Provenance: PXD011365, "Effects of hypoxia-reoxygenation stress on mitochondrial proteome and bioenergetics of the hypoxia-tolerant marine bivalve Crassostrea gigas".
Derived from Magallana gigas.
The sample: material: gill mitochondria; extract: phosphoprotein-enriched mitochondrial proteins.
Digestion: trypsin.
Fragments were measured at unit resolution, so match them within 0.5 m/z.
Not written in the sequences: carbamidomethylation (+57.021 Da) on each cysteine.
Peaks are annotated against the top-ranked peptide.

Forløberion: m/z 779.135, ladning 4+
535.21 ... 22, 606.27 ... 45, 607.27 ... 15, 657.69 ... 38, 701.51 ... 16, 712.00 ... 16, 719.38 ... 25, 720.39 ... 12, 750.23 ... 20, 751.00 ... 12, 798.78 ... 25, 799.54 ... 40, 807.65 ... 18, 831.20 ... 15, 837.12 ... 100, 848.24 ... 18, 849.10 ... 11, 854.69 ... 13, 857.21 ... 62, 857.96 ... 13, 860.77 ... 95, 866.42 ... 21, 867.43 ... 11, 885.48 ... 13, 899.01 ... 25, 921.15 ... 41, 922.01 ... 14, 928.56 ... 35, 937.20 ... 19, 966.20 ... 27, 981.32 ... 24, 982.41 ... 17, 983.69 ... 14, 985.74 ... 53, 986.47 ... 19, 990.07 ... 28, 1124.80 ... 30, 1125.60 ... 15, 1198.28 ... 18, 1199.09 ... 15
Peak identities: 535.21 y5, 606.27 y6 +A, 719.38 y7 +I, 866.42 y8 +F, 981.32 y9 +D, 701.51 y12²⁺ +QEY, 807.65 b15²⁺, 857.21 b16²⁺ +V, 921.15 b17²⁺ +Q, 985.74 b18²⁺ +E, 657.69 b18³⁺, 712.00 b19³⁺ +Y, 1124.80 b20²⁺ +D, 1198.28 b21²⁺ +F, 837.12 b22³⁺ +I, 860.77 b23³⁺ +A, 607.27 y6 isotope, 720.39 y7 isotope, 867.43 y8 isotope, 982.41 y9 isotope
Interpretation: GAKPLYDLVHGFLDSVQEYDFIADDSAK
Confidence: confident
Other contenders: -
Organism: Magallana gigas; Measured neutral mass: 3112.511 Da